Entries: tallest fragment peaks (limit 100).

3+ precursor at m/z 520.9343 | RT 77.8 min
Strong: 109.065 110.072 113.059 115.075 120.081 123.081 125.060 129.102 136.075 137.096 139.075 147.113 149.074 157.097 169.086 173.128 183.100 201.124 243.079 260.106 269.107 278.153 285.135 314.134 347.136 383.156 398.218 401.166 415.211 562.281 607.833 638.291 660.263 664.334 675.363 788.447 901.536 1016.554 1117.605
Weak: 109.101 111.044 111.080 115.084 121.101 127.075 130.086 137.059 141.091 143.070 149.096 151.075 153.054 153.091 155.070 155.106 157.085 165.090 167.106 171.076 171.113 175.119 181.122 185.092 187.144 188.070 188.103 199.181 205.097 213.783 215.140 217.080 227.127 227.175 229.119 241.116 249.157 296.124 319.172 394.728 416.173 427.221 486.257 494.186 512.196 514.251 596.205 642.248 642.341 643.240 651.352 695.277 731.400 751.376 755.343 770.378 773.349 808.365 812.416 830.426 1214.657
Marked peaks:
Imm-H	110.072
Imm-F	120.081
y1-H2O	129.102
y1-NH3	130.086
y1	147.113
internal SP-CO	157.097
internal SP	185.092
internal IL-CO	199.181
internal DI-CO	201.124
internal TD	217.080
internal IL	227.175
internal DI	229.119
b2-NH3	243.079
b2	260.106
internal HM	269.107
y2	278.153
internal FH	285.135
internal PTD-H2O	296.124
internal PTD	314.134
b3	347.136
y6++	394.728
internal LFH	398.218
internal SPTD	401.166
y3	415.211
internal FHM	416.173
internal PTDI	427.221
y4	562.281
y10++	607.833
b6-H2O	642.248
y11-H2O++	642.341
b6-NH3	643.240
y11++	651.352
b6	660.263
y5	675.363
b7-H2O	755.343
b7	773.349
y6	788.447
y7	901.536
y8	1016.554
y9	1117.605
y10	1214.657
Proposed peptides:
* MQSPTDILLFHMK (99%)
PTMs: none; Precursor error: -1.9 ppm; Matched intensity: 57%; Protein: Collagen alpha-2(VI) chain (COL6A2, P12110); Species: Homo sapiens

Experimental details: The sample originates from Homo sapiens. Sample conditions: material: lung tissue; clinical group: lung adenocarcinoma tumor; method: nanoLC-MS/MS, Q Exactive Plus, data-dependent, label-free. Fragmentation by HCD.